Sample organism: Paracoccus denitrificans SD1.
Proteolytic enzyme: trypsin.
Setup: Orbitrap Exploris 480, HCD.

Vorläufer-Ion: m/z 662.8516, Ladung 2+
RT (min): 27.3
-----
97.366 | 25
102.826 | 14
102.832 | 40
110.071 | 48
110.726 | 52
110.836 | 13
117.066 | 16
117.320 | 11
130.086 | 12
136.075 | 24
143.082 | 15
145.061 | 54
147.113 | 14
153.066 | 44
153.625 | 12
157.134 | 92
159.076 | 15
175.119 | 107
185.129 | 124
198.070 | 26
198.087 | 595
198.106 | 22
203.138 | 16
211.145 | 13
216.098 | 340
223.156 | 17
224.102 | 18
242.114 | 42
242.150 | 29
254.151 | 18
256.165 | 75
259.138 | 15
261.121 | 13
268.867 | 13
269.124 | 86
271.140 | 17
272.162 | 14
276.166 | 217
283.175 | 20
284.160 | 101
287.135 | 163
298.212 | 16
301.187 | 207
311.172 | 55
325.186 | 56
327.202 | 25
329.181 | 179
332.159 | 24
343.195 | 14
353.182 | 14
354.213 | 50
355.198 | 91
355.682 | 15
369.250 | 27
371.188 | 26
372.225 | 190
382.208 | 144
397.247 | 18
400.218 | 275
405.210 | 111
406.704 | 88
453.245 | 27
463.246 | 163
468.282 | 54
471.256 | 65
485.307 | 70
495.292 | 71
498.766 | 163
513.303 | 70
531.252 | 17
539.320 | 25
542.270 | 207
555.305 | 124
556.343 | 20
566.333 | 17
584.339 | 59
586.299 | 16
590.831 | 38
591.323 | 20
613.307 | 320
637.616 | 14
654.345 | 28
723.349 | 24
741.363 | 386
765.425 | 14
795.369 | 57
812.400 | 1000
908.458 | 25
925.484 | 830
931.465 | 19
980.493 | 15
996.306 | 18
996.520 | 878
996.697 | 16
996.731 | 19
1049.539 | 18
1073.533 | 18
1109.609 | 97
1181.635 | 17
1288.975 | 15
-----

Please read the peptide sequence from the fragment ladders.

Taking the precursor at m/z 662.8516 with its charge of 2+, we get a neutral mass of 1323.689 Da.

Series: y; read from: C-terminus; start: water plus a proton (19.018):
y1 175.119: +156.101 = R
y2 276.166: +101.047 = T
y3 405.210: +129.044 = E
y4 542.270: +137.060 = H
y5 613.307: +71.037 = A
y6 741.363: +128.056 = Q
y7 812.400: +71.037 = A
y8 925.484: +113.084 = L/I
y9 996.520: +71.036 = A
y10 1109.609: +113.089 = L/I
Delta (MH+ - last y): 215.09 = possibly N + T, or Q + S (order not shown)

The b-ion series, read from the N-terminus, with a start of 1.007 (one proton):
b2 145.061: +144.054 = possibly G + S (order not shown)
b3 216.098: +71.037 = A
b4 329.181: +113.083 = L/I
b5 400.218: +71.037 = A
b6 513.303: +113.085 = L/I
b7 584.339: +71.036 = A
b(n) 1049.539: +465.200 = an unassigned stretch
Subtracting water and the last b ion from MH+: 257.15 = possibly E + K, or R + T (order not shown)

What the steps support is (144.054 Da)ALALAQAHETR; they leave the rest open. Mass does not tell L from I, so L stands for either.

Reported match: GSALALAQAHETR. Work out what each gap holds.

The gap of 144.054 is GS, calculated 144.053.
Its calculated mass is 1323.690 Da, and the precursor gives 1323.689.

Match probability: 99%
Fragment assignments: 110.071 imm. H, 117.066 a2+, 145.061 b2+, 157.134 internal-AL-CO, 159.076 internal-SA, 175.119 y1+, 185.129 internal-AL, 198.087 b3-H2O+, 216.098 b3+, 254.151 internal-SAL-H2O, 256.165 internal-ALA, 259.138 y2-NH3+, 271.140 internal-AQA, 272.162 internal-SAL, 276.166 y2+, 298.212 internal-LAL, 301.187 a4+, 311.172 b4-H2O+, 329.181 b4+, 343.195 internal-SALA, 369.250 internal-ALAL, 371.188 y6++, 372.225 a5+, 382.208 b5-H2O+, 400.218 b5+, 405.210 y3+, 406.704 y7++, 463.246 y8++, 485.307 a6+, 495.292 b6-H2O+, 498.766 y9++, 513.303 b6+, 542.270 y4+, 555.305 y10++, 556.343 a7+, 566.333 b7-H2O+, 584.339 b7+, 590.831 y11++, 613.307 y5+, 654.345 parent-NH3++, 723.349 y6-H2O+, 741.363 y6+, 765.425 b9-H2O+, 795.369 y7-NH3+, 812.400 y7+, 908.458 y8-NH3+, 925.484 y8+, 996.520 y9+, 1049.539 b11+, 1109.609 y10+